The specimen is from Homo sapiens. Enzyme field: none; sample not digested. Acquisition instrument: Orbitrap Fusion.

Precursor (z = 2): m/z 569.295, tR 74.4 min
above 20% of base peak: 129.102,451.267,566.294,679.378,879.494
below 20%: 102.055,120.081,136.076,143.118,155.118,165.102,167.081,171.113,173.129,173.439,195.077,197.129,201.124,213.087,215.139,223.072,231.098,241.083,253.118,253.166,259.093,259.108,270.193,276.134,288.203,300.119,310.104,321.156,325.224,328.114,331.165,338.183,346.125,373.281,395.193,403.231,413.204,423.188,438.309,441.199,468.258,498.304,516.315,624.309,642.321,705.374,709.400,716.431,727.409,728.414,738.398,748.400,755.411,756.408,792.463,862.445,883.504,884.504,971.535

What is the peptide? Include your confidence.
  EESILDLRY (99%)

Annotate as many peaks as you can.
102.055 [a1], 136.076 [imm. Y], 173.129 [internal-SI-CO], 201.124 [internal-SI], 231.098 [a2], 241.083 [b2-H2O], 259.093 [b2], 270.193 [internal-LR], 321.156 [y2-NH3], 328.114 [b3-H2O], 338.183 [y2], 346.125 [b3], 441.199 [b4-H2O], 451.267 [y3], 498.304 [internal-LDLR], 566.294 [y4], 679.378 [y5], 792.463 [y6], 879.494 [y7]

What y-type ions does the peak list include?
y2, y3, y4, y5, y6 and y7.

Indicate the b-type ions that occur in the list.
b2 and b3.

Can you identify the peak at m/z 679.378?
The peak at m/z 679.378 is the ion y5, which here means the last 5 residues (LDLRY), charge 1+.